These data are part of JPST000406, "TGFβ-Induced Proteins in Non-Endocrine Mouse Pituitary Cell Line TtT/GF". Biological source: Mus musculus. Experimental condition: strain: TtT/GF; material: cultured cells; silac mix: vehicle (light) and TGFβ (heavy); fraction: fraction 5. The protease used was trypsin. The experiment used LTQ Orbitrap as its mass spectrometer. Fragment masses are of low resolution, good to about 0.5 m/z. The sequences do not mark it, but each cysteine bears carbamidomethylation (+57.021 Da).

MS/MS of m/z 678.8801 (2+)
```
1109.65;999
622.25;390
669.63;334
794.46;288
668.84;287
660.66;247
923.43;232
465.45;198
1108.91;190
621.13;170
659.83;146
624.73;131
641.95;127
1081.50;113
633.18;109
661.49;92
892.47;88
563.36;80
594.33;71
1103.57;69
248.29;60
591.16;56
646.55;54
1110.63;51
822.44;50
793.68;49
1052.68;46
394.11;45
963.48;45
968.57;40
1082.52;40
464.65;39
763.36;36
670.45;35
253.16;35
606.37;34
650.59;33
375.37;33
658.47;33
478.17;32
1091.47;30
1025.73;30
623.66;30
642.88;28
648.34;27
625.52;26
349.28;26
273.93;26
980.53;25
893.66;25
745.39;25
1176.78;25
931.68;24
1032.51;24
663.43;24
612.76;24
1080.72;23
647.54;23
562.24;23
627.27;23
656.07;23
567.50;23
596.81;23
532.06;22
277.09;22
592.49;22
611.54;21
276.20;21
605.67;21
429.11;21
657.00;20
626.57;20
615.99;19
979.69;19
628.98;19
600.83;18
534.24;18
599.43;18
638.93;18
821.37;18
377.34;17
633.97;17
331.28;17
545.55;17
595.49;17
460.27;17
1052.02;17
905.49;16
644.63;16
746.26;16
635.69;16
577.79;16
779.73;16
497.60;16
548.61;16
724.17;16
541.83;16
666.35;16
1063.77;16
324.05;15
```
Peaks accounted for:
mz,ion
465.45,y4
594.33,y5 +E
794.46,y7 +LS
923.43,y8 +E
1109.65,y10 +GE
622.25,y11^2+ +K[Label:13C(6)]
248.29,b2 +IK[Label:13C(6)]
563.36,b5 +GEE
763.36,b7 +LS
892.47,b8 +E
963.48,b9 +A
1176.78,b11 +NV
663.43,y6-H2O
658.47,b6-H2O
745.39,b7-H2O
669.63,p-H2O^2+
595.49,y5 13C
893.66,b8 13C
1110.63,y10 13C
Top candidate: IK[Label:13C(6)]GEELSEANVR[Label:13C(6)] 99%
PTMs: a heavy SILAC label on K2 and a heavy SILAC label on R12
Formula: C44[13C]12H97N17O21
Calculated monoisotopic mass: 1355.7448 Da
Mass error: +0.7 ppm
Share of listed intensity explained: 47%
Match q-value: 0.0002
Protein's organism: Mus musculus
Precursor neutral mass: 1355.746 Da
Stretches of unproven order: G3-E4, L6-S7, N10-V11